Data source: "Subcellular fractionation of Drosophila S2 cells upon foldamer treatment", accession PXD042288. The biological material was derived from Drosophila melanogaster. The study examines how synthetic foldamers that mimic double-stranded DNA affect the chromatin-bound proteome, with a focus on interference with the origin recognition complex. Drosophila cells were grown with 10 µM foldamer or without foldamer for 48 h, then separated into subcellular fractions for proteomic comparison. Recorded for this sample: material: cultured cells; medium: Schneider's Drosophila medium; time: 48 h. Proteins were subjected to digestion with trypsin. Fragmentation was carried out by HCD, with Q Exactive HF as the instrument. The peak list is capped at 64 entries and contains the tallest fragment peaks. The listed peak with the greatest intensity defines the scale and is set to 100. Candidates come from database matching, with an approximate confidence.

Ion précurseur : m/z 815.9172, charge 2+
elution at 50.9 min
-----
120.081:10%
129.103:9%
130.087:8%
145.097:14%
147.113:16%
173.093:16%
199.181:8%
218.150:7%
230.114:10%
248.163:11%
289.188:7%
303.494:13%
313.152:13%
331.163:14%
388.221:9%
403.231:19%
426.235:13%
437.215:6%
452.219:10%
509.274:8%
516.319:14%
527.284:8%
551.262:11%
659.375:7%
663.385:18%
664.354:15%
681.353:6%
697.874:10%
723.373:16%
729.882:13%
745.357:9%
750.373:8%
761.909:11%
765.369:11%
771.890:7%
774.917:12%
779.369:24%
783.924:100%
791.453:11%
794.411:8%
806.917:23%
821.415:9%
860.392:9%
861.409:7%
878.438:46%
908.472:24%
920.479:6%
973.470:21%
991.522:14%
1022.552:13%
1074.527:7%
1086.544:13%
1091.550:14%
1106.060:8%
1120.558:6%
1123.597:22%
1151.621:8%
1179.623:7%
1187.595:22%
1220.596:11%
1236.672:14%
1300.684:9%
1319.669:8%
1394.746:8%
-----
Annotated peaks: parent-CH4SO 2+ (783.924) | b9 (908.472) | parent-H2O 2+ (806.917) | y11-CH4SO (1123.597) | y11 (1187.595) | y9 (973.470) | b2 (173.093) | y1 (147.113) | y7 (723.373) | b4 (331.163) | b10-H2O (991.522) | a2 (145.097) | y10 (1086.544) | b4-H2O (313.152) | y10-CH4SO (1022.552) | y14 2+ (729.882) | b5-H2O (426.235) | y2 (248.163) | b3 (230.114) | y4 (452.219) | y12 (1300.684) | y4-CH4SO (388.221) | y8 (860.392) | y1-H2O (129.103) | b6-H2O (527.284) | y1-NH3 (130.087) | y14-CH4SO (1394.746) | y7-CH4SO (659.375) | b12 (1179.623)
Best match: TAGTLTIIDTGIGM(+15.99)TK with a sodium ion in place of a proton (+21.982 Da); the site is not settled [90%]
Species: Drosophila melanogaster; Precursor neutral mass: 1629.820 Da